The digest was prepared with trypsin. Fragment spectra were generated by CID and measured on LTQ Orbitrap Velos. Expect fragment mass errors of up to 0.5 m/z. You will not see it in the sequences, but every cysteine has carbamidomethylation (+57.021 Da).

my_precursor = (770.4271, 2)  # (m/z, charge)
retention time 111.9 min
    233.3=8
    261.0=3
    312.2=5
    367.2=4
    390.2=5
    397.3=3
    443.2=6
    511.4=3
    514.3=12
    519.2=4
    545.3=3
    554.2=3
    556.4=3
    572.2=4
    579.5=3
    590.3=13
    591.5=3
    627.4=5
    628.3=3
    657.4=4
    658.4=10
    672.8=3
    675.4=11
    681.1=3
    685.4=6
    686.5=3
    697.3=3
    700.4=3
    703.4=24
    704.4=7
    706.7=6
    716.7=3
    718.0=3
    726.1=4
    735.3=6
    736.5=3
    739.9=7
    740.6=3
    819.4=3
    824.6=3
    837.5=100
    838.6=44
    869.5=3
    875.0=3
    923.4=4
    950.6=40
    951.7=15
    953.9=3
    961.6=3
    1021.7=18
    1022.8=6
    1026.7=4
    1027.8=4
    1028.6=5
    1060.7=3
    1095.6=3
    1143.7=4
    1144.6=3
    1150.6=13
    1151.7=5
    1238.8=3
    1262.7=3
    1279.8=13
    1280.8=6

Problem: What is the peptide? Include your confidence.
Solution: FLEEALPLLFYGK (99%)

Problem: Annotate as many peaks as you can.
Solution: a2 (233.3) | y3 (367.2) | b3 (390.2) | y9(2+) (511.4) | y4 (514.3) | b4 (519.2) | b5-H2O (572.2) | b5 (590.3) | b5 M+1 (591.5) | y5 (627.4) | a6 (675.4) | b6-H2O (685.4) | b6-H2O M+1 (686.5) | b6 (703.4) | b6 M+1 (704.4) | y7 (837.5) | y7 M+1 (838.6) | y8 (950.6) | y8 M+1 (951.7) | y9 (1021.7) | y9 M+1 (1022.8) | b9 (1026.7) | y10 (1150.6) | y10 M+1 (1151.7) | y11-NH3 (1262.7) | y11 (1279.8) | y11 M+1 (1280.8)

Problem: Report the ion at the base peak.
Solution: The peak at m/z 837.5 is y7: the last 7 residues (PLLFYGK), charge 1+.

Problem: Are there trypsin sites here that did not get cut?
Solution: No, none.

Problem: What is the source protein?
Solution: ABC transporter ATP binding protein (mhp611, Q5ZZU6, Mesomycoplasma hyopneumoniae), residues 676 to 688.

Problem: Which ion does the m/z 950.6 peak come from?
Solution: The peak at m/z 950.6 is assigned to y8, which represents the last 8 residues (LPLLFYGK), charge 1+.